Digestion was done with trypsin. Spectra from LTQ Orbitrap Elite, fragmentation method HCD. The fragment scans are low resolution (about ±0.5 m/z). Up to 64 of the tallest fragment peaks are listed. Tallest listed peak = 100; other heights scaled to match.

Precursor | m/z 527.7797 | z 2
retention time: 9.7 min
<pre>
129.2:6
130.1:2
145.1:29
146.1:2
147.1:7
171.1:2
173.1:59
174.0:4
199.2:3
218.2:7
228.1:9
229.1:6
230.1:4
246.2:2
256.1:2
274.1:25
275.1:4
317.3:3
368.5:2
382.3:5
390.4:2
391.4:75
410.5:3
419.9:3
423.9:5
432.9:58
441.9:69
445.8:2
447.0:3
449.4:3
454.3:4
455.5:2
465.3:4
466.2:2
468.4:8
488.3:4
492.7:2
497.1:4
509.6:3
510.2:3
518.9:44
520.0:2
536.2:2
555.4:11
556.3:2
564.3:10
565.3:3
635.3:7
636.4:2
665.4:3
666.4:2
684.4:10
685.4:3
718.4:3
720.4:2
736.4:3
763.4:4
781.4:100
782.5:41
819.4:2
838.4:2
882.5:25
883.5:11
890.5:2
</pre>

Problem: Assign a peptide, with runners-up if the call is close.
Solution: TATPETHVAK - confident, 99%

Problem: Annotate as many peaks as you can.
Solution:
m/z 147.1: y1+
m/z 218.2: y2+
m/z 317.3: y3+
m/z 454.3: y4+
m/z 555.4: y5+
m/z 684.4: y6+
m/z 781.4: y7+
m/z 391.4: y7++
m/z 882.5: y8+
m/z 441.9: y8++
m/z 173.1: b2+
m/z 274.1: b3+
m/z 129.2: y1-H2O+
m/z 763.4: y7-H2O+
m/z 432.9: y8-H2O++
m/z 256.1: b3-H2O+
m/z 720.4: b7-H2O+
m/z 819.4: b8-H2O+
m/z 890.5: b9-H2O+
m/z 145.1: a2+
m/z 246.2: a3+
m/z 518.9: parent-H2O++
m/z 556.3: y5+ iso1
m/z 685.4: y6+ iso1
m/z 782.5: y7+ iso1
m/z 883.5: y8+ iso1

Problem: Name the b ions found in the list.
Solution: b2 and b3.

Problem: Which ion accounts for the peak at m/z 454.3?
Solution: m/z 454.3 corresponds to y4+, i.e. the last 4 residues (HVAK), charge 1+.

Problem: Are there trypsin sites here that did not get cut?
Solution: No site was missed.